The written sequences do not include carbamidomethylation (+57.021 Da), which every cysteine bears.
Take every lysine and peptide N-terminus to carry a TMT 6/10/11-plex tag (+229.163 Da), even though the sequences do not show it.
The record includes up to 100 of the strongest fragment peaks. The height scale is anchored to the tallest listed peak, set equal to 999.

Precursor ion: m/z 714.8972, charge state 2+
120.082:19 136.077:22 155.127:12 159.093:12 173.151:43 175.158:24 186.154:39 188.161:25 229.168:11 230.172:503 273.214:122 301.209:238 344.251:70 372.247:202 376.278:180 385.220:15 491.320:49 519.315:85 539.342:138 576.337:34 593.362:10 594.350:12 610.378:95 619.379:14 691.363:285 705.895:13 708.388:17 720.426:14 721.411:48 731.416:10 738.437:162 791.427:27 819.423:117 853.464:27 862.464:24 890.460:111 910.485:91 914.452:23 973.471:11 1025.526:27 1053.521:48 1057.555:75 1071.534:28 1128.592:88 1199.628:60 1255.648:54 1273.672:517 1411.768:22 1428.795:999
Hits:
1. AAFGDQAYK (0.99)
PTMs: only the fixed ones
Theoretical neutral mass: 1427.7815 Da
Precursor mass error: -1.1 ppm
Intensity explained: 80%
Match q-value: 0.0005
From protein: 3-oxoacyl-[acyl-carrier-protein] synthase 2 (fabF, Q0K8M3)
Location: 319-327
Marked peaks: 376.278 (y1), 539.342 (y2), 610.378 (y3), 738.437 (y4), 853.464 (y5), 910.485 (y6), 1057.555 (y7), 1128.592 (y8), 301.209 (b1), 372.247 (b2), 519.315 (b3), 576.337 (b4), 691.363 (b5), 819.423 (b6), 890.460 (b7), 1053.521 (b8), 720.426 (y4-H2O), 721.411 (y4-NH3), 273.214 (a1), 344.251 (a2), 491.320 (a3), 791.427 (a6), 862.464 (a7), 1025.526 (a8), 705.895 (parent-H2O^2), 1428.795 (parent), 120.082 (imm(F)), 136.077 (imm(Y)), 230.172 (whole tag)

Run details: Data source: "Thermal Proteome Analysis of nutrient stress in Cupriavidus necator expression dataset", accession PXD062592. Sample organism: Cupriavidus necator H16. Sample details: strain: H16; material: cells. Digestion of the proteins employed trypsin. Acquisition instrument: Q Exactive. Where isotope peaks gave a fragment's charge, it was converted to its singly charged m/z.